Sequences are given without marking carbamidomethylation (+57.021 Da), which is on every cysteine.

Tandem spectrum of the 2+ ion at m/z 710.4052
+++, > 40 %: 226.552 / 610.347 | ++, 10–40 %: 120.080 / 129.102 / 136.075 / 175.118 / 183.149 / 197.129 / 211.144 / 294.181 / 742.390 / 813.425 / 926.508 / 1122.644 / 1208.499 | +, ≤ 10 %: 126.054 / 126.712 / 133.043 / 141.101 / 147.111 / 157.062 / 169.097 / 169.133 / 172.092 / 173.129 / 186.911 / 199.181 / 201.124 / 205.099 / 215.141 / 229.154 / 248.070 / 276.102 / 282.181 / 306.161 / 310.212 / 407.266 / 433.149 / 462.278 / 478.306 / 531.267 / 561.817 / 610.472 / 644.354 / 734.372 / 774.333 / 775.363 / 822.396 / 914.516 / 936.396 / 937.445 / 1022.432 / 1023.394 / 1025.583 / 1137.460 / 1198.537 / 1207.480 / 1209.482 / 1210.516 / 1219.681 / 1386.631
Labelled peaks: 175.118 [y1+ +R], 306.161 [y2+ +M], 742.390 [y6+], 813.425 [y7+ +A], 926.508 [y8+ +I], 1025.583 [y9+ +V], 1122.644 [y10+ +P], 561.817 [y10++], 1219.681 [y11+ +P], 610.347 [y11++], 201.124 [b2+ +TV], 173.129 [a2+], 282.181 [int(IAP)], 294.181 [int(VPP)], 310.212 [int(PVI)], 407.266 [int(PPVI)]
Rank 1: TVPPVIAPLPEMR (prob. 99%)
Elemental formula: C65H110N16O17S
Calculated monoisotopic mass: 1418.7956 Da
Explained intensity: 36%
Protein: LuxR family transcriptional regulator (CBS1_07530, A0ABX5QSV3)
Residues: 261-273
Species: Fervidobacterium changbaicum
Observed mass: 1418.796 Da
Cleavage: one end was not made by the enzyme
Order taken from the database: T1-V2, P8-E11

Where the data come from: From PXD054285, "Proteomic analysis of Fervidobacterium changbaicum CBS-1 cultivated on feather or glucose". Sample organism: Fervidobacterium changbaicum. Recorded for this sample: strain: CBS-1; genome: CP026721. Enzyme: trypsin. Instrument | Orbitrap Exploris 480.